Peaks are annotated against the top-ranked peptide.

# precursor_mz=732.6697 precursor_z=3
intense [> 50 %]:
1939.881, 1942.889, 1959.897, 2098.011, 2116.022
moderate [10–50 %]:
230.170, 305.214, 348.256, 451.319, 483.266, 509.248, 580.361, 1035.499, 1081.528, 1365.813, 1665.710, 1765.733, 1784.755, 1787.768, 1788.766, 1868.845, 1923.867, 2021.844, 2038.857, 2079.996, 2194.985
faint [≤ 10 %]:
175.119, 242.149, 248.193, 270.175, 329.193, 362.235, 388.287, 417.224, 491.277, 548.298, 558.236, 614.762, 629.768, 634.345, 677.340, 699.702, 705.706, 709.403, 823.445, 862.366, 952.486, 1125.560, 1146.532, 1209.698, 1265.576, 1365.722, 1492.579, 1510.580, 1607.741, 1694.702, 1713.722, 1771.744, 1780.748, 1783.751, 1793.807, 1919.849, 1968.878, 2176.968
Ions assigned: 451.32 y1 | 580.36 y2 | 709.40 y3 | 823.45 y4 | 952.49 y5 | 1081.53 y6 | 362.24 b1 | 491.28 b2 | 548.30 b3 | 677.34 b4 | 417.22 b5^2 | 558.24 b7^2 | 1265.58 y8-98 | 1607.74 y11-98 | 509.25 b7-98^2 | 1146.53 b8-98 | 305.21 whole tag
Best candidate: [TMTpro]-GEGERS[Phospho]DEENEEK[TMTpro], probability 0.90
Modified residues: a TMTpro tag on the N-terminus, phosphorylation on S6 and a TMTpro tag on K13 | Chemical formula: C73[13C]14H141N20[15N]4O39P | Precursor mass error: -0.2 ppm | Taxon: Mus musculus | Residues whose order the peaks leave open: S6-D7

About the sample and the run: The sample under study is from Mus musculus. Digestion protease: trypsin. Instrument for these spectra: Orbitrap Fusion Lumos.